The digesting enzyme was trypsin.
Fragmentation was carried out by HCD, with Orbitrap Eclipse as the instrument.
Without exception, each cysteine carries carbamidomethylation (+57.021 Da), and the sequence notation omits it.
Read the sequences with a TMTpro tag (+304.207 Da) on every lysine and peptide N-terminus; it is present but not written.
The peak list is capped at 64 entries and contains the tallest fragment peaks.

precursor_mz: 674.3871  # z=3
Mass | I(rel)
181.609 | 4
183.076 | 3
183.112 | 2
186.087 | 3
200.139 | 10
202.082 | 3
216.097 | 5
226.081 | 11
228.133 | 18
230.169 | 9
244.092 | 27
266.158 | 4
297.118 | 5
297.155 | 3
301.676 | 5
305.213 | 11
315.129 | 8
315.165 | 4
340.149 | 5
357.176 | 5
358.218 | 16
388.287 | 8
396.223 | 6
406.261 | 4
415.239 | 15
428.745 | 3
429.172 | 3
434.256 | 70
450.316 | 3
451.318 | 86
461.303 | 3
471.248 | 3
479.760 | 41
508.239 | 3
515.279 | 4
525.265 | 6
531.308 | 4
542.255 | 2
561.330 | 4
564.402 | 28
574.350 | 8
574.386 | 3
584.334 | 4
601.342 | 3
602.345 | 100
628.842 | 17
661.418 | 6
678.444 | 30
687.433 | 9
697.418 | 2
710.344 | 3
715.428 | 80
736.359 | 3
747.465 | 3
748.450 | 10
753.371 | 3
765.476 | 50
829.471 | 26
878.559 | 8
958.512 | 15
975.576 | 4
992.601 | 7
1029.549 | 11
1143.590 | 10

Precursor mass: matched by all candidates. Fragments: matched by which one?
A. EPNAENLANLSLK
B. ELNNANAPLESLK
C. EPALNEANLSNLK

EPALNEANLSNLK (C).

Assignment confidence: 99%
Matched peaks:
y1: 451.318
y2: 564.402
y3: 678.444
y4: 765.476
y5: 878.559
y6: 992.601
b1: 434.256
b2: 531.308
b3: 602.345
b4: 715.428
b5: 829.471
b6: 958.512
b7: 1029.549
b8: 1143.590
y3-NH3: 661.418
y4-H2O: 747.465
y4-NH3: 748.450
y6-NH3: 975.576
b3-H2O: 584.334
b4-H2O: 697.418
a1: 406.261
a3: 574.350
a4: 687.433
int AN: 186.087
int LN-CO: 200.139
int SN: 202.082
int NE-CO: 216.097
int NE-H2O: 226.081
int LN: 228.133
int NE: 244.092
int NEA-H2O: 297.118
int NLS-H2O: 297.155
int NEA: 315.129
int NLS: 315.165
int LNE: 357.176
int PALN: 396.223
int NEAN: 429.172
int PALNE: 525.265
whole tag: 305.213